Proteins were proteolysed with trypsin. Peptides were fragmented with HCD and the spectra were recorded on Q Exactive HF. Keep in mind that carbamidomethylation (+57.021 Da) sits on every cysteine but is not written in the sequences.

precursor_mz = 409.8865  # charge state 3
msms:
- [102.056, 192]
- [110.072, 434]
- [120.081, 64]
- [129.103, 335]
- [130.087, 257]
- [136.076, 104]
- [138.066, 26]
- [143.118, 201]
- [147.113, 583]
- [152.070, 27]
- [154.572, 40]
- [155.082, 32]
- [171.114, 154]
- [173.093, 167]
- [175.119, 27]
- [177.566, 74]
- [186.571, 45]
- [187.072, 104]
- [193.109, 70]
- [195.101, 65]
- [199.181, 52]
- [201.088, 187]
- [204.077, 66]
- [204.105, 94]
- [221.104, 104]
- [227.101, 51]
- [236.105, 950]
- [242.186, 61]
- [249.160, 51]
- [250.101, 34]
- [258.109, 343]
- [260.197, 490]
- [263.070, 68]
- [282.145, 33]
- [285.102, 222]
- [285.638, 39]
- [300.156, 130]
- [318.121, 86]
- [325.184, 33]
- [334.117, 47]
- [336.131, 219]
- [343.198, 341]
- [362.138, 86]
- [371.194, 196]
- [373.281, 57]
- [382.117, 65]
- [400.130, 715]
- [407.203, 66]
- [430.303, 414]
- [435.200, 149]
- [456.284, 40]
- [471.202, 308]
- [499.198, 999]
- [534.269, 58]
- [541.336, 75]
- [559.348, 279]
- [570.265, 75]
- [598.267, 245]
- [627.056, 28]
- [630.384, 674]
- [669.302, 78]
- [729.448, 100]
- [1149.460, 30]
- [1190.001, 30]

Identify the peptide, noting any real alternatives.
HM[Oxidation]DVVAEGIIK
Est. probability: 99%

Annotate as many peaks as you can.
147.113 = y1, 260.197 = y2, 373.281 = y3, 430.303 = y4, 559.348 = y5, 630.384 = y6, 729.448 = y7, 285.102 = b2, 400.130 = b3, 499.198 = b4, 250.101 = b4++, 598.267 = b5, 669.302 = b6, 129.103 = y1-H2O, 130.087 = y1-NH3, 242.186 = y2-H2O, 541.336 = y5-H2O, 221.104 = b2-CH4SO, 336.131 = b3-CH4SO, 382.117 = b3-H2O, 435.200 = b4-CH4SO, 534.269 = b5-CH4SO, 471.202 = a4, 143.118 = internal VA-CO, 171.114 = internal VA, 173.093 = internal AE-CO, 187.072 = internal EG, 201.088 = internal AE, 258.109 = internal AEG, 263.070 = internal M[Oxidation]D, 282.145 = internal VAE-H2O, 300.156 = internal VAE, 362.138 = internal M[Oxidation]DV, 371.194 = internal AEGI, 102.056 = Imm-E, 110.072 = Imm-H

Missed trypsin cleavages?
None present.

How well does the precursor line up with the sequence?
That is an error of +3.9 ppm, since the calculated m/z is 409.8849.

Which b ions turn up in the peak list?
b2, b3, b4, b5 and b6.

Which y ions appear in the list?
y1, y2, y3, y4, y5, y6 and y7.